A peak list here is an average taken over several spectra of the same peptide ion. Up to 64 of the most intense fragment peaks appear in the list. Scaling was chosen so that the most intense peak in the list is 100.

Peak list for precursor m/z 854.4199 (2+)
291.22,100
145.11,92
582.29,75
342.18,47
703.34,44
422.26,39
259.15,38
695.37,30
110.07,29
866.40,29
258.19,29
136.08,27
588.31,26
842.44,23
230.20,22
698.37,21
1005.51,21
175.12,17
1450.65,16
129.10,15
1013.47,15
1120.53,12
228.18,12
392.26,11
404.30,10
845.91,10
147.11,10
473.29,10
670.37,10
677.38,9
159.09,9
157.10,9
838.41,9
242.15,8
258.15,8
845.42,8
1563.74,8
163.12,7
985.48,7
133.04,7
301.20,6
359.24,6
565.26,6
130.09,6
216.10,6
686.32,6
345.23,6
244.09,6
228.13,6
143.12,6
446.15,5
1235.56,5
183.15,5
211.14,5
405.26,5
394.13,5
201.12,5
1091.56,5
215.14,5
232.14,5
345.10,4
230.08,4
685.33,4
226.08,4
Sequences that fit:
1. (itraq4)-ITNDDYFIC(cam)MK(itraq4) | confident, 99%
Modified residues: an iTRAQ 4-plex tag on the N-terminus, carbamidomethylation on C9 and an iTRAQ 4-plex tag on K11; Molecular formula: C70[13C]6H118N16[15N]2O22S2; Calculated monoisotopic mass: 1706.8251 Da; Cleavages seen: 10 of 10; Order not shown by the fragments: none
Fragment ions:
immonium C(cam) 133.04
immonium Y 136.08
cleaved tag 145.11
int(TN) 216.10
int(ND) 230.08
a1 230.20
b1 258.19
y1 291.22
int(NDD) 345.10
b2 359.24
int(DDY) 394.13
y2 422.26
int(TNDD) 446.15
b3 473.29
y3-NH3 565.26
y3 582.29
b4 588.31
b5-H2O 685.33
b5-NH3 686.32
y4 695.37
b5 703.34
a6 838.41
y5 842.44
p-H2O++ 845.42
p-NH3++ 845.91
b6 866.40
a7 985.48
y6 1005.51
b7 1013.47
y7 1120.53
y8 1235.56
y10 1450.65

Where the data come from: The sample analysed here came from Plasmodium falciparum. For these spectra the fragmentation method was HCD.